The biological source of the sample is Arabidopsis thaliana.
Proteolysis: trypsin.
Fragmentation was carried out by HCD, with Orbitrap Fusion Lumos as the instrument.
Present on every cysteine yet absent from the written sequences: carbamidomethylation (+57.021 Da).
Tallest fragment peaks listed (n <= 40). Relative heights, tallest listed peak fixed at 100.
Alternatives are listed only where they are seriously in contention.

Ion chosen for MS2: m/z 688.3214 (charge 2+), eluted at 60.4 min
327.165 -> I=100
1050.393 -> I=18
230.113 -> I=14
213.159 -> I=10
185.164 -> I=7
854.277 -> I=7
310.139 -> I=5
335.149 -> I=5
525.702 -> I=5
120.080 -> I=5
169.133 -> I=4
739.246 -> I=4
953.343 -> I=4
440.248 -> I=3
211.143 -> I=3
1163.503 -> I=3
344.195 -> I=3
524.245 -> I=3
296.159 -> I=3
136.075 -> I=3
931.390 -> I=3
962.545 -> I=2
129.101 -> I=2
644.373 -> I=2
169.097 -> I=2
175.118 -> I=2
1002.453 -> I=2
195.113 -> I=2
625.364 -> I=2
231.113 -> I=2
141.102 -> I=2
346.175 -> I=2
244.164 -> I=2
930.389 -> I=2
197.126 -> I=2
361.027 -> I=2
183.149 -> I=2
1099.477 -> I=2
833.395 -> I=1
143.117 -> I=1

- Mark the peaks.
  175.118 = y1 | 185.164 = a2 | 213.159 = b2 | 335.149 = y2 | 525.702 = y8++ | 739.246 = y5 | 854.277 = y6 | 953.343 = y7 | 1050.393 = y8

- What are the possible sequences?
  VLLPVDECDCR - 0.99

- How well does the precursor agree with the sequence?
  Calculated m/z 688.3209 implies an error of +0.8 ppm.